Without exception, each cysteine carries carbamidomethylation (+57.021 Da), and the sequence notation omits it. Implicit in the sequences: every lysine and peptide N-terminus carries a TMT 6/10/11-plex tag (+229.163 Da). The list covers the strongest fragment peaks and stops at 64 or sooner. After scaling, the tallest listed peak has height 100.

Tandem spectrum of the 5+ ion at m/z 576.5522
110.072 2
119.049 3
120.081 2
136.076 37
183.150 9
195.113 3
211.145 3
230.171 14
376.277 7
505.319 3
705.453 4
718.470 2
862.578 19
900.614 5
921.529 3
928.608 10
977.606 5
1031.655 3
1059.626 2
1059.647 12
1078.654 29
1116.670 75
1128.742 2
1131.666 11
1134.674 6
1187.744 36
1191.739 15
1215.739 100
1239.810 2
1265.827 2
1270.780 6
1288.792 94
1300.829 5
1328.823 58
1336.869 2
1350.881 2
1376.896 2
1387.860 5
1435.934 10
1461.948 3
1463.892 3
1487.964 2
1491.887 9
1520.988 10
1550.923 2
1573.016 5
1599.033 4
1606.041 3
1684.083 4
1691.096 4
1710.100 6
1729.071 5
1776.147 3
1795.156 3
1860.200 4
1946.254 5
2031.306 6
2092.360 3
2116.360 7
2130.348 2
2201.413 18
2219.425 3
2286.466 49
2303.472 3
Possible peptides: {"MKPLMGVIYVPLTDKEK": "99%"}
Molecular formula: C122[13C]16H232N24[15N]4O32S2
Calculated monoisotopic mass: 2877.7247 Da
Precursor error: -0.0 ppm
Intensity explained: 73%
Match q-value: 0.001
From protein: Protein-L-isoaspartate(D-aspartate) O-methyltransferase (PCMT1, P22061)
Taxon: Homo sapiens
Neutral mass: 2877.725 Da
Peaks accounted for:
* 136.076 = Imm-Y
* 183.150 = int PL-CO
* 211.145 = int PL
* 230.171 = whole tag
* 376.277 = y1
* 505.319 = y2
* 718.470 = b2
* 862.578 = y3
* 900.614 = a4
* 928.608 = b4
* 977.606 = y4
* 1031.655 = a5
* 1059.647 = b5
* 1078.654 = y5
* 1116.670 = b6
* 1187.744 = a7
* 1191.739 = y6
* 1215.739 = b7
* 1270.780 = y7-H2O
* 1288.792 = y7
* 1300.829 = a8
* 1328.823 = b8
* 1387.860 = y8
* 1463.892 = a9
* 1491.887 = b9
* 1550.923 = y9

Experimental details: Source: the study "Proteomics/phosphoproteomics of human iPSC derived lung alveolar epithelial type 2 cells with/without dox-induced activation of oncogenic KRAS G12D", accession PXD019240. The sample was obtained from Homo sapiens. Digestion enzyme: trypsin. These spectra were measured on Q Exactive HF-X. Fragments with a clear isotope pattern were recalculated as singly charged ions.